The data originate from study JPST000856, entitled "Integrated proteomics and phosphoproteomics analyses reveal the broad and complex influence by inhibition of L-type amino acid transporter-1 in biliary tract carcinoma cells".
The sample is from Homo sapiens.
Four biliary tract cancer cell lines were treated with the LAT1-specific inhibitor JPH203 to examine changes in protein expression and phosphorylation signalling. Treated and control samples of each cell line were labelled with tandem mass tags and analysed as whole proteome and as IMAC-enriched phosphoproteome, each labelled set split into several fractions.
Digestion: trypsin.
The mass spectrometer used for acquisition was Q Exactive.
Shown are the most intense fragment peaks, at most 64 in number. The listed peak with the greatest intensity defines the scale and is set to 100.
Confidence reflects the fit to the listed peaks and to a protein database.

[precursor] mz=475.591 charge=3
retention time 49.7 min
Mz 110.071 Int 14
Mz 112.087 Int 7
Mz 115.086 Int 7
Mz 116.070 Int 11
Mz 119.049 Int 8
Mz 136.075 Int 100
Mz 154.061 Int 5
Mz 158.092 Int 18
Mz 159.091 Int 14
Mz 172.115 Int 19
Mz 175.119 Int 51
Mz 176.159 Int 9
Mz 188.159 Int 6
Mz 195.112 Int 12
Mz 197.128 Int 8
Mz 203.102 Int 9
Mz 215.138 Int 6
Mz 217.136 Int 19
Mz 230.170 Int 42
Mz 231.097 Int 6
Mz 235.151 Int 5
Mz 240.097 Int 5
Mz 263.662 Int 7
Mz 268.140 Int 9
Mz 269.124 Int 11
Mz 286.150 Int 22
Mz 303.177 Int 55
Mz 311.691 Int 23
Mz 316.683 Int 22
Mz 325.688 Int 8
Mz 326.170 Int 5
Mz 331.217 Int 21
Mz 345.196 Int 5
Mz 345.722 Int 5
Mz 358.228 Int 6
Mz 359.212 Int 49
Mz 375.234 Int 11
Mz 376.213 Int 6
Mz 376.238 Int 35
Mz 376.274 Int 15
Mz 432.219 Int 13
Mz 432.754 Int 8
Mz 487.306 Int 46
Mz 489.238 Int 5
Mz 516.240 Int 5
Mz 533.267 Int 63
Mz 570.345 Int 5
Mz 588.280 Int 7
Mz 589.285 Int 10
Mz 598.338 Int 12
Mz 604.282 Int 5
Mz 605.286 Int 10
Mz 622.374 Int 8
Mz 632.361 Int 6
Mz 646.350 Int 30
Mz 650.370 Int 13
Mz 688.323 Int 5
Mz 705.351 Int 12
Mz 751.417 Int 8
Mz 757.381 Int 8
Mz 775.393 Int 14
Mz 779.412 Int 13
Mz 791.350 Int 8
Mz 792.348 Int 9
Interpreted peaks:
175.119,y1 +R
303.177,y2 +Q
432.219,y3 +E
533.267,y4 +T
646.350,y5 +I
775.393,y6 +E
487.306,b2 +EK[TMT6plex]
650.370,b3 +Y
325.688,b3(2+)
779.412,b4 +E
158.092,y1-NH3
286.150,y2-NH3
516.240,y4-NH3
757.381,y6-H2O
235.151,b2-H2O(2+)
632.361,b3-H2O
316.683,b3-H2O(2+)
622.374,a3
751.417,a4
197.128,int. IT-H2O
203.102,int. TE-CO
215.138,int. IT
231.097,int. TE
112.087,R-NH3 immonium
136.075,Y immonium
230.170,whole tag
Possible sequences:
  EK[TMT6plex]YEITEQR (firm, 99%)
Mods: a TMT 6/10/11-plex tag on K2; Elemental formula: C59[13C]4H102N15[15N]O21; Cleavages seen: 7 of 8; From protein: Large ribosomal subunit protein eL6 (RPL6, Q02878); Organism: Homo sapiens; Measured neutral mass: 1423.751 Da